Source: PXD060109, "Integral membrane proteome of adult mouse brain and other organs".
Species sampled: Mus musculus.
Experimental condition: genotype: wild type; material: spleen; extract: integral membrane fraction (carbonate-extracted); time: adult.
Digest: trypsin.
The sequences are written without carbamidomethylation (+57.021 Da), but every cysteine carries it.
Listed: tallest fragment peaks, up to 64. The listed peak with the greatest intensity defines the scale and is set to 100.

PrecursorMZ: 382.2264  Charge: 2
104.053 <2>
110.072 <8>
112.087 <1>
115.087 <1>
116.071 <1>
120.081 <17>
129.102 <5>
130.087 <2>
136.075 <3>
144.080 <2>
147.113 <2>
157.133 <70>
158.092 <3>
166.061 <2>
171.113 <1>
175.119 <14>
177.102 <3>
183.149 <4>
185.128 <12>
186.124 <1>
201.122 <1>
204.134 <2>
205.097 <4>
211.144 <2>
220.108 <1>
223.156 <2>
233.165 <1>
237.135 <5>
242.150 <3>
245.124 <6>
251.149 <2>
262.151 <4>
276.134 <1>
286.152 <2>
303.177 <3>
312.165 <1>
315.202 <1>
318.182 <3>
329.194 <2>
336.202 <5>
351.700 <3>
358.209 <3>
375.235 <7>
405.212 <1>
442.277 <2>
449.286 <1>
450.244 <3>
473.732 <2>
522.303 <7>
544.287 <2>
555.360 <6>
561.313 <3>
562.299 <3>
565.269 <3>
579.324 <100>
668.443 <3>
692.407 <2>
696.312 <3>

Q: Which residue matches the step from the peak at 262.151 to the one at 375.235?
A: Gap of 113.084 observed, consistent with residue mass 113.084 for leucine or isoleucine (L/I).

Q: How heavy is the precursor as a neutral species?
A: From (m/z − 1.00728) × 2 we get 762.438 Da.

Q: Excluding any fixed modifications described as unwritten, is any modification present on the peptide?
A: No.

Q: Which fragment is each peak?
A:
mz,ion
112.087,imm R-NH3
120.081,imm F
157.133,a2
158.092,y1-NH3
171.113,internal IG
175.119,y1
177.102,internal GF-CO
185.128,b2
201.122,internal LS
205.097,internal GF
242.150,b3
245.124,y2-NH3
262.151,y2
318.182,internal IGF
358.209,y3-NH3
375.235,y3
405.212,internal GFLS
522.303,y4
561.313,y5-H2O
562.299,y5-NH3
579.324,y5
692.407,y6

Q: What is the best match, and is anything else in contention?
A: AIGFLSR (prob. 99%)
Likely co-fragmented peptide: VVHIMDFQR [z=3] - y2 303.177, b3 336.202, b4 449.286, y3 450.244, y4 565.269, y5 696.312